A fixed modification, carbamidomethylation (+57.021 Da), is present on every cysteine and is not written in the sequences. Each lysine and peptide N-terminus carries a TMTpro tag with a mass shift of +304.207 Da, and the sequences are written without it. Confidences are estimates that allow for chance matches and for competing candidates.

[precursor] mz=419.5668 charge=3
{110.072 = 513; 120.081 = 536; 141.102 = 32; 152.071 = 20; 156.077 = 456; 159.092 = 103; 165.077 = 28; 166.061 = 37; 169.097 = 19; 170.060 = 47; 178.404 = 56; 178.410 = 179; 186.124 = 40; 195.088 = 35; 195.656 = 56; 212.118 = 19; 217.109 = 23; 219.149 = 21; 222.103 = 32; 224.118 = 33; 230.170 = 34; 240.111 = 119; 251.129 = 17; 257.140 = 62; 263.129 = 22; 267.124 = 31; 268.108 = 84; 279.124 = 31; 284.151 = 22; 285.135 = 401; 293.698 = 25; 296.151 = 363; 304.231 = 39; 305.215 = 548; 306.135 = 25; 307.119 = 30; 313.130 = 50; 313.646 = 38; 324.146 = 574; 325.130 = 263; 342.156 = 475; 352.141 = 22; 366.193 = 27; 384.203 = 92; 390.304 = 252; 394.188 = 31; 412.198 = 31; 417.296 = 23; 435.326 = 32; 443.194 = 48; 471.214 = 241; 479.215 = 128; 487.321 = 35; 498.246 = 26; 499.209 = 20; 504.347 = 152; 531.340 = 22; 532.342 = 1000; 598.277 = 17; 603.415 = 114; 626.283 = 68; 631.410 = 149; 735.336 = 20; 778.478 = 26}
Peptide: LNVFHWH 95%
PTMs: only the fixed ones
Molecular formula: C55[13C]7H86N14[15N]2O12
Calculated monoisotopic mass: 1255.6787 Da
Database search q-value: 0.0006
Measured neutral mass: 1255.679 Da
Cleavage: one end was not made by the enzyme
Ion assignments: y1 at 156.077, y2 at 342.156, y3 at 479.215, y3^2 at 240.111, y4 at 626.283, y4^2 at 313.646, b2 at 532.342, b3 at 631.410, b4 at 778.478, y2-18 at 324.146, a1 at 390.304, a2 at 504.347, a3 at 603.415, int FH-28 at 257.140, int FH at 285.135, int VFH at 384.203, int FHW at 471.214, int NVFH at 498.246, imm(H) at 110.072, imm(F) at 120.081, imm(W) at 159.092, tag ion at 305.215

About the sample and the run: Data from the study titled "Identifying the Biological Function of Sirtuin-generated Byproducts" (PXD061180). Species sampled: Homo sapiens. The sample: strain: HCT116; material: cell lysate; extract: soluble fraction after 48-58 °C heat gradient; multiplexed treatments: water control, O-acetyl-ADP-ribose, ADP-ribose, nicotinamide, NAD, AMP (1 mM each). Digest: trypsin. MS2 spectra: HCD, acquired on Orbitrap Fusion Lumos.